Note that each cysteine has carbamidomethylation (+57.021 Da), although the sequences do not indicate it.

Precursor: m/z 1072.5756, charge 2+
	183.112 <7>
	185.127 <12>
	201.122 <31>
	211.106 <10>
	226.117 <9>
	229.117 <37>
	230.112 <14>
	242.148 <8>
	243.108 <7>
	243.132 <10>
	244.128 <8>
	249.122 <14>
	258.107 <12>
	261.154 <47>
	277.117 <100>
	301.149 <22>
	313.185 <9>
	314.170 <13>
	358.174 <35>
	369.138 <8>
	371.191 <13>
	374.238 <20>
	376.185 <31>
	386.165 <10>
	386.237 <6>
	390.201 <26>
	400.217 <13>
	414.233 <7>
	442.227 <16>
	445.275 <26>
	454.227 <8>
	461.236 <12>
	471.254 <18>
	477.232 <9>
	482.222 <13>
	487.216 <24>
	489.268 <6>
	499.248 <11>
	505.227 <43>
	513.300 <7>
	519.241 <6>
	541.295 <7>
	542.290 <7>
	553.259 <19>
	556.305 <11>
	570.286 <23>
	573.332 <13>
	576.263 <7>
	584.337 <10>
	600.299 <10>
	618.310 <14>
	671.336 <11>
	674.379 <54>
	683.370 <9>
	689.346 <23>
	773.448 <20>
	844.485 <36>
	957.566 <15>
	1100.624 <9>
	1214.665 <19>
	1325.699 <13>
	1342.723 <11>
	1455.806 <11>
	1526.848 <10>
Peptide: EVFEIALQNE[Methyl]IAVTQAINK (90%)
Chemical formula: C96H158N24O31; Precursor mass error: -7.4 ppm; Share of listed intensity explained: 85%; Backbone bonds with an ion: 16 of 18; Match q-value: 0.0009; Protein match: Ferritin (Fjoh_0690, A5FM49); Protein positions: 94-112; Organism: Flavobacterium johnsoniae; Precursor neutral mass: 2143.137 Da
Ions assigned:
* 185.127 = internal IA
* 201.122 = a2
* 211.106 = b2-H2O
* 229.117 = b2
* 230.112 = internal TQ
* 242.148 = internal LQ
* 243.108 = internal QN
* 243.132 = internal EI
* 244.128 = y2-NH3
* 249.122 = internal FE-CO
* 258.107 = internal NE[Methyl]
* 261.154 = y2
* 277.117 = internal FE
* 301.149 = internal TQA
* 313.185 = internal ALQ
* 314.170 = internal EIA
* 358.174 = b3-H2O
* 371.191 = internal NE[Methyl]I
* 374.238 = y3
* 376.185 = b3
* 386.165 = internal QNE[Methyl]
* 390.201 = internal FEI
* 400.217 = internal AVTQ
* 414.233 = internal TQAI
* 442.227 = internal NE[Methyl]IA
* 445.275 = y4
* 461.236 = internal FEIA
* 477.232 = a4
* 487.216 = b4-H2O
* 489.268 = internal VFEI
* 499.248 = internal LQNE[Methyl]
* 505.227 = b4
* 556.305 = y5-NH3
* 573.332 = y5
* 600.299 = b5-H2O
* 618.310 = b5
* 671.336 = b6-H2O
* 674.379 = y6
* 689.346 = b6
* 773.448 = y7
* 844.485 = y8
* 957.566 = y9
* 1100.624 = y10
* 1214.665 = y11
* 1325.699 = y12-NH3
* 1342.723 = y12
* 1455.806 = y13
* 1526.848 = y14

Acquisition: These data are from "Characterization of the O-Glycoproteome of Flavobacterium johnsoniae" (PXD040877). The origin of the sample is Flavobacterium johnsoniae UW101. Recorded for this sample: strain: UW101; material: soluble fraction; extract: SDS-PAGE gel bands, trypsin digest. Cleaved with trypsin. Mass spectrometer used: Orbitrap Fusion Lumos.